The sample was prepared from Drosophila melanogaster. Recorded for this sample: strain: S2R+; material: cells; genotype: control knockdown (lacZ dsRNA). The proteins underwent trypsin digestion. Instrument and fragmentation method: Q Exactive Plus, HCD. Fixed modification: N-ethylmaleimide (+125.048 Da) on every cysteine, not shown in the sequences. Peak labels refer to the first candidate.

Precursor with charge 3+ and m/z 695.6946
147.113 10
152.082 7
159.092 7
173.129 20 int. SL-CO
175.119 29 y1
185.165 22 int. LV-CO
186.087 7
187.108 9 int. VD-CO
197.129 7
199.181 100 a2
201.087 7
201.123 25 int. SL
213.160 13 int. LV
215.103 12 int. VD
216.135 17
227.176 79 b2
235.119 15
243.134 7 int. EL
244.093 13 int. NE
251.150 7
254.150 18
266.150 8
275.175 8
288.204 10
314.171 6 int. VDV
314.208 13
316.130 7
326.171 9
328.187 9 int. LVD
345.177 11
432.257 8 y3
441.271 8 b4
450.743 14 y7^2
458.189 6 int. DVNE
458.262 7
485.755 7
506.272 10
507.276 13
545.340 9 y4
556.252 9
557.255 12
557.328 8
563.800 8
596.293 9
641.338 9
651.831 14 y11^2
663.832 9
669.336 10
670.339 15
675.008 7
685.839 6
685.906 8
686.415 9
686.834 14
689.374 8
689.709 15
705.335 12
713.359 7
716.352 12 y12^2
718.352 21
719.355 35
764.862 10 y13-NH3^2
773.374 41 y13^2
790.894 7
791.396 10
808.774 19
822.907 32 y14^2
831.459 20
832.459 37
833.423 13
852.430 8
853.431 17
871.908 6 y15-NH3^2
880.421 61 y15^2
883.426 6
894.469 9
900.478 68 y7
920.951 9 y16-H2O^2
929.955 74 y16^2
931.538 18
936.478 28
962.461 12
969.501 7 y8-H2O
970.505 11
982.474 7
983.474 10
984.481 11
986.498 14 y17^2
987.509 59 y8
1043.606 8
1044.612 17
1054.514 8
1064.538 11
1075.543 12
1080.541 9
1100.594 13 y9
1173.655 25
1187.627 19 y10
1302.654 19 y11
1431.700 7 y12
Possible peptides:
#1 LLVDVNEDSLSPEELKER - very high, 99%
Mods: none
Theoretical neutral mass: 2084.0637 Da
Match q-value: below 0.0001
Precursor neutral mass: 2084.062 Da
Order taken from the database: P12-E14, K16-E17